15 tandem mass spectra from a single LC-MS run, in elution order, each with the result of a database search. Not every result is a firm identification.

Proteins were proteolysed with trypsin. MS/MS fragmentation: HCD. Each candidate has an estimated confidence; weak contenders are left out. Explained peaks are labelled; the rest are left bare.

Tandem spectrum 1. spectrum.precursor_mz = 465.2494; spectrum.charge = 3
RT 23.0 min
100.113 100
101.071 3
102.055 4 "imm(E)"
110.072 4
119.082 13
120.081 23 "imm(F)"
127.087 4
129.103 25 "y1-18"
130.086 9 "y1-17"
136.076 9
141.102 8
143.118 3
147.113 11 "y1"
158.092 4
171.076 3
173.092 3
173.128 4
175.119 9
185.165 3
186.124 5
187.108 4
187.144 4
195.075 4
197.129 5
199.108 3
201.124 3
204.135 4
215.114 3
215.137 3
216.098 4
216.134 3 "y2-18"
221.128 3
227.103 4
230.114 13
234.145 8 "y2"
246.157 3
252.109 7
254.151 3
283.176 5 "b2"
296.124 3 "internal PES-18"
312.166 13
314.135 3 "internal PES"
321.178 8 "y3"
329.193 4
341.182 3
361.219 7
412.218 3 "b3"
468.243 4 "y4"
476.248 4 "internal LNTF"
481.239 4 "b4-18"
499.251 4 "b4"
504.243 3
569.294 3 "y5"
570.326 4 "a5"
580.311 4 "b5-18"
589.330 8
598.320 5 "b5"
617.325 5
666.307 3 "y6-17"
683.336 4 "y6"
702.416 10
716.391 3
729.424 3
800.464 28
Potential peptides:
1. K[Carbamidomethyl]PESVLNTFSSK [0.45]
2. [Carbamidomethyl]-KPESVLNTFSSK [0.30]
Same sequence; the site is what is uncertain.

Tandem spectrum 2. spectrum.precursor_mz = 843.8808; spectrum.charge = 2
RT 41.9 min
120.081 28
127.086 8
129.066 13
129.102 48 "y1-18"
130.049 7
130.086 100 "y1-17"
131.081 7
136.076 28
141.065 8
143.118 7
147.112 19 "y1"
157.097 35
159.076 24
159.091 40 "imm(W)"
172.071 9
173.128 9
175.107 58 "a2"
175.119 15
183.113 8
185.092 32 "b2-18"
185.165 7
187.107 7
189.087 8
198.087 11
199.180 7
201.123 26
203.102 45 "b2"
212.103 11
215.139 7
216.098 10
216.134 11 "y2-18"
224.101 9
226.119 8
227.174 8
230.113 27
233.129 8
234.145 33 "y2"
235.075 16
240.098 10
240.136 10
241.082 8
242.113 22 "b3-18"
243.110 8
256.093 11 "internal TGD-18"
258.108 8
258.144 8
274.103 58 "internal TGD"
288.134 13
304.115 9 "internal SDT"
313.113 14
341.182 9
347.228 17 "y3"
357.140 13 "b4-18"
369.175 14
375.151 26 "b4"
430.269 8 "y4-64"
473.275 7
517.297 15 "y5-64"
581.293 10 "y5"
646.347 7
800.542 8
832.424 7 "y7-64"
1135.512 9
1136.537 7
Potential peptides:
1. TTGDISDTWESM[Oxidation]ISK [0.90]
Modifications: oxidation on M12; Formula: C70H111N17O29S; Error: +1.0 ppm; Share of listed intensity explained: 53%; Bond coverage: 6 of 14; Residues whose order the peaks leave open: G3-D4, I5-E10, S11-M12

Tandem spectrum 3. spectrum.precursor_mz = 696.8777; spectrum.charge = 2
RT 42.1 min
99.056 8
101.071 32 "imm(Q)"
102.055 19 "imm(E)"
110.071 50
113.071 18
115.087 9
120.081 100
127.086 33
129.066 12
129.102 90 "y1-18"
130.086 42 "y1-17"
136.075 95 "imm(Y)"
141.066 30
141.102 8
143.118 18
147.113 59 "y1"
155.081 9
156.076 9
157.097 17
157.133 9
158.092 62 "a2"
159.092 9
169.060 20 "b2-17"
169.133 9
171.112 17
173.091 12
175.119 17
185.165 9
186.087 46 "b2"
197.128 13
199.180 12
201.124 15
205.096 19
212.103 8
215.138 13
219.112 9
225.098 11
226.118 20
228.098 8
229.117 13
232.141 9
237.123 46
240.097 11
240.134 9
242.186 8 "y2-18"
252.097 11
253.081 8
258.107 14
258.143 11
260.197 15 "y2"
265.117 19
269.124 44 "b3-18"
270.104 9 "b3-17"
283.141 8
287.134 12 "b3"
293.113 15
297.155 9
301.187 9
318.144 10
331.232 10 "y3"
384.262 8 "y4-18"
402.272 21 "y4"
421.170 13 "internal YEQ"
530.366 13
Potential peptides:
1. NATYEQIK[Carbamyl]AAIK [0.60]

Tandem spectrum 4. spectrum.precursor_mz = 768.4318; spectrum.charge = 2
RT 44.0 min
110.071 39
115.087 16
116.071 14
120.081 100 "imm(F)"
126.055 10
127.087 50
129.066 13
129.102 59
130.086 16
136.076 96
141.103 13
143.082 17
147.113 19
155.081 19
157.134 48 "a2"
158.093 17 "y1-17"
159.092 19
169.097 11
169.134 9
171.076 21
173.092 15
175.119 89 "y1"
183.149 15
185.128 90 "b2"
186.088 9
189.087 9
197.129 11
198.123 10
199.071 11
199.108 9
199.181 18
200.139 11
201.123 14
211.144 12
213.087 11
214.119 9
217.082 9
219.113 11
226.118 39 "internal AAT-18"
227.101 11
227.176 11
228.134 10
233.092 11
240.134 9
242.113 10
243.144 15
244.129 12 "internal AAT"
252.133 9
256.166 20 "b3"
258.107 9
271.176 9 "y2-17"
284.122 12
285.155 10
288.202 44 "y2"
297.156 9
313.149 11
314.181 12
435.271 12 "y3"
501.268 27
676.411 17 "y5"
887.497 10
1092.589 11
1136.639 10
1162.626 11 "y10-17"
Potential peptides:
1. IAATSSTGK[Carbamyl]LQFLR [0.35]

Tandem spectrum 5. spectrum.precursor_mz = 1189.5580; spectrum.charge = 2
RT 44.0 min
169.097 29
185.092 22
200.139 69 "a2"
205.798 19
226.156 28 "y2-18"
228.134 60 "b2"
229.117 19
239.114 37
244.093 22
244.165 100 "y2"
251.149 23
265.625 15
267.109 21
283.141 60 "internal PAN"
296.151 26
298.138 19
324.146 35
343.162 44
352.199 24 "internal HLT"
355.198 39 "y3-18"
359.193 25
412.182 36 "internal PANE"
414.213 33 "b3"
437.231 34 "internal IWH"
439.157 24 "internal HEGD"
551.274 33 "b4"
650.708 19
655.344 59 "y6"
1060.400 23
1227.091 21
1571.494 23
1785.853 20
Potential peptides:
1. NIWHLTHEGDYLEDPANEPK [0.85]
Modifications: none; Formula: C106H152N28O35; Error: +1.7 ppm; Share of listed intensity explained: 56%; Bond coverage: 5 of 19; Residues whose order the peaks leave open: N1-I2, L5-D14, P15-E18, P19-K20

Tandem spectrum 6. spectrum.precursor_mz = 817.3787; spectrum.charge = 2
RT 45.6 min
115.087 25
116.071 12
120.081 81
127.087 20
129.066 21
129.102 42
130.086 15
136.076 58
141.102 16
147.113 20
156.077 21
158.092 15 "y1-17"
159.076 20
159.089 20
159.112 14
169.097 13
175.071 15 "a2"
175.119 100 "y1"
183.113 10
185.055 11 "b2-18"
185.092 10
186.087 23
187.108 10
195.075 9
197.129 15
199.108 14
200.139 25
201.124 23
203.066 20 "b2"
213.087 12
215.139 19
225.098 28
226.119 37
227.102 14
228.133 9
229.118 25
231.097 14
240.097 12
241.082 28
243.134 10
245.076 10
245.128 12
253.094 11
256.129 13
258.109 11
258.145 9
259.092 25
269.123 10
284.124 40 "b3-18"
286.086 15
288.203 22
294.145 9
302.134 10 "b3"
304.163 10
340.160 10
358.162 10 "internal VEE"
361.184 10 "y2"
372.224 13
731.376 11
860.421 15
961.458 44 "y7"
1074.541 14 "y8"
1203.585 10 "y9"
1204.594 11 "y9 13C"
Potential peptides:
1. DSVEEITEEQLE[Carbamidomethyl]R [0.40]
2. DSVEEITEE[Carbamidomethyl]QLER [0.30]
Same sequence; the site is what is uncertain.

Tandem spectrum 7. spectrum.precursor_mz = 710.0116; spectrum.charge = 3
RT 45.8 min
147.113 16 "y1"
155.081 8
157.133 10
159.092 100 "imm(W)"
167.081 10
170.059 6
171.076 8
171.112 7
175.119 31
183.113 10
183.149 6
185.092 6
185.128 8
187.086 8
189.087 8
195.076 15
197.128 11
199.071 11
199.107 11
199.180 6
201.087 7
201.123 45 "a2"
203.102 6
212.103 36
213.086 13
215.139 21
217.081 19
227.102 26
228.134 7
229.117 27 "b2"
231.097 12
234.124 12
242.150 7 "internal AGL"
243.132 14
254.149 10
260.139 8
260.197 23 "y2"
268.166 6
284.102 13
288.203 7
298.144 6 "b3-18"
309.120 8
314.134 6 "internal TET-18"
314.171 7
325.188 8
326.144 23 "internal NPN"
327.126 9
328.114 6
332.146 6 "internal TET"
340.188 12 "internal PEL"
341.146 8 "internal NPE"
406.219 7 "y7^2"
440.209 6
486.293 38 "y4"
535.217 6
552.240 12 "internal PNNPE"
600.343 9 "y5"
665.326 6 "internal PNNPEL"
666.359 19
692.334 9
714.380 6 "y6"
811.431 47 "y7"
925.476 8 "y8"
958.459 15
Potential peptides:
1. VESEAGLTETWNPNNPELK [0.90]
Modifications: none; Formula: C92H142N24O34; Error: +0.4 ppm; Share of listed intensity explained: 46%; Bond coverage: 8 of 18; Residues whose order the peaks leave open: V1-E2, S3-W11, P16-E17

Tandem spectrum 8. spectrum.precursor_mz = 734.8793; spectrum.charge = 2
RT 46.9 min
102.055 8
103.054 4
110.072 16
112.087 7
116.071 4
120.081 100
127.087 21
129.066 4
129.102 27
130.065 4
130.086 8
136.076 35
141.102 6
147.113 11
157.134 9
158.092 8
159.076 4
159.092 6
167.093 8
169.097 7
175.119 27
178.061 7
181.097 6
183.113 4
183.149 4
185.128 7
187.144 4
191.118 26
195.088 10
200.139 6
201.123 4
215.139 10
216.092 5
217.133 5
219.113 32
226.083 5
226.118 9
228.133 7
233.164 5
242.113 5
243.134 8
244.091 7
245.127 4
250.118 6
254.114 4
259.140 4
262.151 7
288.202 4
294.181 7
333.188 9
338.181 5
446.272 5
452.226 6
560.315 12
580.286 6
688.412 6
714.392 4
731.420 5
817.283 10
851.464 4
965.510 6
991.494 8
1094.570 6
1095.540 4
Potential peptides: no peptide assigned

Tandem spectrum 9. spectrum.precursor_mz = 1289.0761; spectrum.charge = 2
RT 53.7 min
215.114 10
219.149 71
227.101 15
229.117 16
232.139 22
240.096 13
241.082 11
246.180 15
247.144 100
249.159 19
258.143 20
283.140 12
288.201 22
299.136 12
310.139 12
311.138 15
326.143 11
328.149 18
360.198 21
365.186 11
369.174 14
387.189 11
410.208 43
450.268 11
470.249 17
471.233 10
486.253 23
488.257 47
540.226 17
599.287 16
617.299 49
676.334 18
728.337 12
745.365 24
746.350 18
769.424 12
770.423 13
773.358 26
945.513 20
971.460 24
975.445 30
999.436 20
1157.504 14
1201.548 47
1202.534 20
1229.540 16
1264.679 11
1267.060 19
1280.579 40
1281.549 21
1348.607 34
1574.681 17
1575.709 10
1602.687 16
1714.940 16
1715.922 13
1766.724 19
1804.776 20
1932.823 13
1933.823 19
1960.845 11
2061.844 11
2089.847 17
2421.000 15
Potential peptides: none found

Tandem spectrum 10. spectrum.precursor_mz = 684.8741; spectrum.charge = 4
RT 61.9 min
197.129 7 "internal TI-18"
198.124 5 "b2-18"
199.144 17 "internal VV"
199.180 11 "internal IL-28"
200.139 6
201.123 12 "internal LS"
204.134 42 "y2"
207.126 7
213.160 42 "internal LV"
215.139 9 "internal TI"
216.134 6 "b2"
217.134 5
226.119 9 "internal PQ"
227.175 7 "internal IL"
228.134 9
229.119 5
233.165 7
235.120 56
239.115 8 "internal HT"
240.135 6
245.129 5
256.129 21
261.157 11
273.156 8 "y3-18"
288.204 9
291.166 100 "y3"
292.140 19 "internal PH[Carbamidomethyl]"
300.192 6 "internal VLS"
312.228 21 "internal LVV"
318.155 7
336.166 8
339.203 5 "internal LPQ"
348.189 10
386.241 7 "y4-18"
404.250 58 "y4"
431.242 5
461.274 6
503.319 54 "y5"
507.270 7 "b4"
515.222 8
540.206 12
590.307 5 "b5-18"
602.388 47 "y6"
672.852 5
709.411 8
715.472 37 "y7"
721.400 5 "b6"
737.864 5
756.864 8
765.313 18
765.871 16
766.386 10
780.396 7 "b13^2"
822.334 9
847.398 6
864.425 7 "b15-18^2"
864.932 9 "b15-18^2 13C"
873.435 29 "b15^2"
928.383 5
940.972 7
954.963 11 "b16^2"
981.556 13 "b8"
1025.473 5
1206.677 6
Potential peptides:
1. SKPH[Carbamidomethyl]TIFLPQHTDADYILVVLSGK [0.40]
2. SK[Carbamidomethyl]PHTIFLPQHTDADYILVVLSGK [0.20]
3. [Carbamidomethyl]-SKPHTIFLPQHTDADYILVVLSGK [0.10]
Same sequence; the site is what is uncertain.

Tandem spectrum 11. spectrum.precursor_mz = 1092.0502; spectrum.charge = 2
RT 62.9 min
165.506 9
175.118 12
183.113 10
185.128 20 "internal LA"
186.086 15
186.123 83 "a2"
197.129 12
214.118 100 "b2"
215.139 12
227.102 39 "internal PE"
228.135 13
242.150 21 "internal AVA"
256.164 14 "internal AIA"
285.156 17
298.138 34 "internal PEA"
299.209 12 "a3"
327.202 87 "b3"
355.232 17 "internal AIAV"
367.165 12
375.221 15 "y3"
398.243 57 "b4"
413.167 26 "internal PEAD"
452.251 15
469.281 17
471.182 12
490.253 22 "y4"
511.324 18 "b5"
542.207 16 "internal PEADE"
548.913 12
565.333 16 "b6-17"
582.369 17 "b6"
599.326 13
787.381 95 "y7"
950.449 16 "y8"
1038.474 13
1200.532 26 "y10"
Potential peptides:
1. NVLAIAVATEYSYPEADEVK picked at isotope +1 [0.90]
2. NVLALAVATEYSYPEADEVK picked at isotope +1 [0.10]
I/L variants: identical fragment masses.
Modifications: none; Formula: C98H152N22O34; Share of listed intensity explained: 79%; Bond coverage: 10 of 19; Residues whose order the peaks leave open: N1-V2, V7-E10, Y11-S12, P14-A16, E18-K20

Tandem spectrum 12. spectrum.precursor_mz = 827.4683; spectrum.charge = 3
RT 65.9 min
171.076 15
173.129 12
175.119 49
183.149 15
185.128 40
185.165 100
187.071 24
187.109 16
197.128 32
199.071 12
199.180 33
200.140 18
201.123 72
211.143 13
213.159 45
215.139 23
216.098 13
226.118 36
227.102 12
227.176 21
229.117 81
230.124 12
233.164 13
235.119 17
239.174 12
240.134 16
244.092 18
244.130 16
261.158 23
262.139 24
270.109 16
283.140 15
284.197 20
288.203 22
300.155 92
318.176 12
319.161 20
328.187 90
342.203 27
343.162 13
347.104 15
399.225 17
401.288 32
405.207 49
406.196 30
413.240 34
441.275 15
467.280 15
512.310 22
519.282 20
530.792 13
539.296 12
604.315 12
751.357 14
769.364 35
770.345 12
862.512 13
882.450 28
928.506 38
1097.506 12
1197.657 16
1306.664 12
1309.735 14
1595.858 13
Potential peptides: unassigned

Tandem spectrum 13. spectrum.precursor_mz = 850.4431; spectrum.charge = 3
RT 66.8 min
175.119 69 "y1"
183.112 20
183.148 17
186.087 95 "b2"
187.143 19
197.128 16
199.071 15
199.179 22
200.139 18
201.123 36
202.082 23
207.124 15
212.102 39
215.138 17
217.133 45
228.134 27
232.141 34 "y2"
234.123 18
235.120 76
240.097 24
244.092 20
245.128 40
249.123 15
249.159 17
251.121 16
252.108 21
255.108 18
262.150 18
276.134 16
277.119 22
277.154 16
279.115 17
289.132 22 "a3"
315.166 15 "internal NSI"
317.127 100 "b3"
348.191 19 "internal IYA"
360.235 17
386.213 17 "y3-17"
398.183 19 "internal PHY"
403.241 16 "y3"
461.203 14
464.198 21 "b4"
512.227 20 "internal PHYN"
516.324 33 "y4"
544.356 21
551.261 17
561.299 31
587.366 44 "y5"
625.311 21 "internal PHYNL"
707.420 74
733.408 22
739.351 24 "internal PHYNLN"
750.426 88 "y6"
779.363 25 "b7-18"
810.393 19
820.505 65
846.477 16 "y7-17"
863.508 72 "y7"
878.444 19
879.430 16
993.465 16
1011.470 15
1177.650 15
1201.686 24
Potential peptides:
1. NAMFVPHYNLNANSIIYALK[Carbamyl]GR [0.45]
2. NAMFVPHYNLNANSILYALK[Carbamyl]GR [0.45]
I/L variants: identical fragment masses.

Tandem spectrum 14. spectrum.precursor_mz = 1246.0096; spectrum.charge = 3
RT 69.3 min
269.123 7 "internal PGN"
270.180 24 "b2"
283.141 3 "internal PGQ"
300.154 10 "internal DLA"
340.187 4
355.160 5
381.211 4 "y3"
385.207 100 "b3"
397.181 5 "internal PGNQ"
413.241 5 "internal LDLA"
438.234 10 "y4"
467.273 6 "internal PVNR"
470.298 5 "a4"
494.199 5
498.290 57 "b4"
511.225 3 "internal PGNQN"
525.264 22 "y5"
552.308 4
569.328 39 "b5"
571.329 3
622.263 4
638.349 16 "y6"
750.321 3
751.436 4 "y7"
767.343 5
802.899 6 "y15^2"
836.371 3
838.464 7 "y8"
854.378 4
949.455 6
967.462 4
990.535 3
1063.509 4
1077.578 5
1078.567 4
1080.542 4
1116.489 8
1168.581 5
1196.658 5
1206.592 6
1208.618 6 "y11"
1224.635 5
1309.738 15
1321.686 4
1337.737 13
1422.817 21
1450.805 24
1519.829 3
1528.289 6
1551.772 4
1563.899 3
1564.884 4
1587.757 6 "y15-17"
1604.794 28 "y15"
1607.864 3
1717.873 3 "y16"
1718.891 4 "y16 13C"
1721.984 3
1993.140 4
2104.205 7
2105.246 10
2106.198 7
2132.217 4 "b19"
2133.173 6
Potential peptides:
1. [Carbamidomethyl]-VLDLAIPVNRPGQIQSFLLPGNQNQQSILSGFSK [0.40]

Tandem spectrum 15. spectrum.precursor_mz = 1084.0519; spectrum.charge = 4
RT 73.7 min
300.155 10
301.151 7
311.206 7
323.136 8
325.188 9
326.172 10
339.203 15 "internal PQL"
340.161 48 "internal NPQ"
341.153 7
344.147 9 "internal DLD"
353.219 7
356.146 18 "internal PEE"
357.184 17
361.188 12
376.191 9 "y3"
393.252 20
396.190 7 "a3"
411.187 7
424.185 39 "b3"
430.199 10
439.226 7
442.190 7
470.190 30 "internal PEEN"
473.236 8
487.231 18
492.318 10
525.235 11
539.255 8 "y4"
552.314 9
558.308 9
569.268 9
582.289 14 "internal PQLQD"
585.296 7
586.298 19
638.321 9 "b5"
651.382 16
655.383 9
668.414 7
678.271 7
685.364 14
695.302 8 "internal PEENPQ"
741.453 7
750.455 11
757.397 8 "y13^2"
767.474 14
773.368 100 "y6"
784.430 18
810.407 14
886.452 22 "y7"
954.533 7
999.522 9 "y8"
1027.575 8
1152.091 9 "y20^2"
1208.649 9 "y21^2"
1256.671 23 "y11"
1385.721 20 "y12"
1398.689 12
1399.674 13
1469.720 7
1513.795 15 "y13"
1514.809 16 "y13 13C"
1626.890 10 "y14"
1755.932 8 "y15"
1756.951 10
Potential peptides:
1. FFEITPEENPQLQDLDIFVN[Deamidated]SVEIKEGSLLLPHYNSR picked at isotope +1 [0.65]
2. FFEITPEENPQLQDLDIFVNSVEIKEGSLLLPHYNSR picked at isotope +2 [0.15]
3. FFEITPEEN[Deamidated]PQLQDLDIFVNSVEIKEGSLLLPHYNSR picked at isotope +1 [0.05]
Deamidation and a 13C precursor both add about 1 Da.